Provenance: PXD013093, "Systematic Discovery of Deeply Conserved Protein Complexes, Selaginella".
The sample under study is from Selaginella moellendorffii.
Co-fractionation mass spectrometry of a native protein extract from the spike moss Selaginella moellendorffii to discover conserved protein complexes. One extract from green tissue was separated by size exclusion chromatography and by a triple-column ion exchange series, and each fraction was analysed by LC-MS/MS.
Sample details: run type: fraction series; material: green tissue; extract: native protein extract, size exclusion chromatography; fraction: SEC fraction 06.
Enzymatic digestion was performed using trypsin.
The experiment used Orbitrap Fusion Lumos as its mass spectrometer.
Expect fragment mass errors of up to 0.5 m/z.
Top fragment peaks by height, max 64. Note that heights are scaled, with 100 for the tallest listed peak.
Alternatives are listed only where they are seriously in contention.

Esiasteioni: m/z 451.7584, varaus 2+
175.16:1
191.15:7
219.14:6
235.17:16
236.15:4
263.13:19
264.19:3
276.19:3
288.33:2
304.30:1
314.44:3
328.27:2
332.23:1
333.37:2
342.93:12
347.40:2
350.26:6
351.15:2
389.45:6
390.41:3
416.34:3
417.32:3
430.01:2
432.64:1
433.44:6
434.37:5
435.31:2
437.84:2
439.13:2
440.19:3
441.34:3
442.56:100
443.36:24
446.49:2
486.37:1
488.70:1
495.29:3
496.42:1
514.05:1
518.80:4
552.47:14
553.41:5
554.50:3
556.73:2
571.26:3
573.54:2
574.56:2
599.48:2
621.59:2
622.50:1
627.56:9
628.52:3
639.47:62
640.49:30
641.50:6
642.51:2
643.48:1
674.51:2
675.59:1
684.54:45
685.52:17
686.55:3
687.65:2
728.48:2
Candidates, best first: {"AFGPLLER": 0.95}
Modifications: none; Formula: C42H67N11O11; Calculated mass: 901.5022 Da; Precursor error: +0.1 ppm; Explained intensity: 41%; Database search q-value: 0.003; Observed mass: 901.502 Da
Ion assignments: 627.56 is y5, 684.54 is y6, 342.93 is y6^2, 219.14 is b2, 276.19 is b3, 599.48 is b6, 191.15 is a2, 442.56 is precursor-18^2, 628.52 is y5 M+1, 685.52 is y6 M+1